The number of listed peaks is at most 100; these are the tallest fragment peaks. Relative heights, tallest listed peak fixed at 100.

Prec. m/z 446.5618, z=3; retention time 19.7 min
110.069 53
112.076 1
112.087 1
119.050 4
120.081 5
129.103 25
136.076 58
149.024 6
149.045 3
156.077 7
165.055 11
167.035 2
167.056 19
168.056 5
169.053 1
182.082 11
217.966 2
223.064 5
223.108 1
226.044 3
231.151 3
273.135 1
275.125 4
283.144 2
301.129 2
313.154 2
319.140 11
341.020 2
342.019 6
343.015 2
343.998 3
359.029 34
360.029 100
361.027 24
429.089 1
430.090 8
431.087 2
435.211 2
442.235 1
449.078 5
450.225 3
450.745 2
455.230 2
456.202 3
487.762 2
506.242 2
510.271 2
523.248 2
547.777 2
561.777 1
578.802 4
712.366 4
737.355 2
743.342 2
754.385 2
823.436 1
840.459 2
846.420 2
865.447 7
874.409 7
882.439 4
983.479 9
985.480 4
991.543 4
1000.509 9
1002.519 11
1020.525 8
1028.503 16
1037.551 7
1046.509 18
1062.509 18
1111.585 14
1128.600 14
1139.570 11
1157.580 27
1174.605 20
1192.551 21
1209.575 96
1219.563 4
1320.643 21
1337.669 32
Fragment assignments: 182.082 y1 +Y; 319.140 y2 +H; 456.202 y3 +H; 743.342 y5 +MR; 450.225 y6++ +R; 1062.509 y7 +Y; 1209.575 y8 +F; 510.271 b7++; 578.802 b8++ +H; 301.129 y2-H2O; 523.248 y7-NH3++; 1192.551 y8-NH3; 865.447 b6-NH3; 1002.519 b7-NH3; 1139.570 b8-NH3; 1337.669 p; 112.087 imm. R-NH3; 120.081 imm. F; 136.076 imm. Y
Shortlist:
- KFYRMRHHY 99%
Elemental formula: C62H88N20O12S
Matched intensity: 35%
Backbone bonds with an ion: 7 of 8
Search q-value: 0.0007
Source protein: E3 ubiquitin-protein ligase RNF138 (RNF138, Q8WVD3)
Taxon: Homo sapiens

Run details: Species sampled: Homo sapiens. Experimental condition: extract: MHC class I immunoprecipitated peptides. Measurement was carried out with no protease digestion. Spectra from orbitrap.